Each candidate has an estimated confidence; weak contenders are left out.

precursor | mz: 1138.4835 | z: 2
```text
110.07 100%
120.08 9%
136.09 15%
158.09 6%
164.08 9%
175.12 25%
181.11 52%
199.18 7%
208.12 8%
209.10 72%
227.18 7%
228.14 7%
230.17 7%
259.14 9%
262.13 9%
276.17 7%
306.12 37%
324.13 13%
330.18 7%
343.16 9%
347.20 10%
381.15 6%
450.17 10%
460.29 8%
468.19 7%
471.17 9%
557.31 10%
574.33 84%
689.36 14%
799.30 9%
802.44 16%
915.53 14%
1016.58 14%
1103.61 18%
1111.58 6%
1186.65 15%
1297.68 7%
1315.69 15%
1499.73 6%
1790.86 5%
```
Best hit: HADGSFS(+79.97)DEM(+15.99)STILDNLATR [80%] or HADGS(+79.97)FSDEM(+15.99)STILDNLATR [15%]
The site of the modification is ambiguous.
Protein match: Pro-glucagon (Gcg, P55095)
Residues: 146-165
Species: Mus musculus
Peak assignments for the leading candidate:
immonium H 110.07
immonium F 120.08
y1-NH3 158.09
y1 175.12
a2 181.11
int(IL-CO) 199.18
b2 209.10
int(IL) 227.18
int(NL) 228.14
y2-NH3 259.14
y2 276.17
b3-H2O 306.12
b3 324.13
y3-NH3 330.18
int(LDN) 343.16
y3 347.20
b4 381.15
b5-H2O 450.17
y4 460.29
b5 468.19
y5-NH3 557.31
y5 574.33
y6 689.36
b8-H3PO4 799.30
y7 802.44
y8 915.53
y9 1016.58
y10 1103.61
y11-CH4SO 1186.65
y12-CH4SO 1315.69

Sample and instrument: The sample analysed here came from Mus musculus.